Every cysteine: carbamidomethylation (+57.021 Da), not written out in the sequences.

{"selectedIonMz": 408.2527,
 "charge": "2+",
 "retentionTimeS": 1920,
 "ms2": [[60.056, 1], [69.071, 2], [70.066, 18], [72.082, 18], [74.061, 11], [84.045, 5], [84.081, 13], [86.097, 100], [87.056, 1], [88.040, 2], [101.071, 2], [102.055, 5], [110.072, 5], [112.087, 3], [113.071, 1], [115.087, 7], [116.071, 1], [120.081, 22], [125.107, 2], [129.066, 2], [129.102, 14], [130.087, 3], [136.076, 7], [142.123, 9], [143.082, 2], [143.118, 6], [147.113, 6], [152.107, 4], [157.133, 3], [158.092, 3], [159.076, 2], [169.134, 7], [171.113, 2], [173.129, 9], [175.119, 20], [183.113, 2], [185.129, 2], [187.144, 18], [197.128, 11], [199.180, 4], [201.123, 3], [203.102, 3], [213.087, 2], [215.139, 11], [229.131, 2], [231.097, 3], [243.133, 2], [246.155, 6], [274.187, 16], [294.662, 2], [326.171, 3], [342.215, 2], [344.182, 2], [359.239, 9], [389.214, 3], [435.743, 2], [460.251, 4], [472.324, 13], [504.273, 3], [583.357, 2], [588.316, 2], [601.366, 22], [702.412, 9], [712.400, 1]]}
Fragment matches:
74.06  imm(T)
84.05  imm(E-H2O)
86.10  imm(L/I)
102.06  imm(E)
112.09  imm(R-NH3)
157.13  int. IA-CO
158.09  y1-NH3+
175.12  y1+
185.13  int. IA
187.14  a2+
197.13  b2-H2O+
203.10  int. TE-CO
213.09  int. TE-H2O
215.14  b2+
229.13  y2-NH3+
231.10  int. TE
243.13  int. EI
246.16  y2+
326.17  b3-H2O+
342.22  y3-NH3+
344.18  b3+
359.24  y3+
472.32  y4+
583.36  y5-H2O+
601.37  y5+
702.41  y6+
ID: LTEIIAR
Est. probability: 99%
Elemental formula: C36H66N10O11
Calculated mass: 814.4913 Da
Matched intensity: 56%
Backbone bonds with an ion: 6 of 6
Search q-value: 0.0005
Measured neutral mass: 814.491 Da

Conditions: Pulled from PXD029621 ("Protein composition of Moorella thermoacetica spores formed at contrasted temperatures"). The sample under study is from Moorella thermoacetica ATCC 39073. Digestion was done with trypsin. Fragment spectra were generated by HCD and measured on Exactive Plus.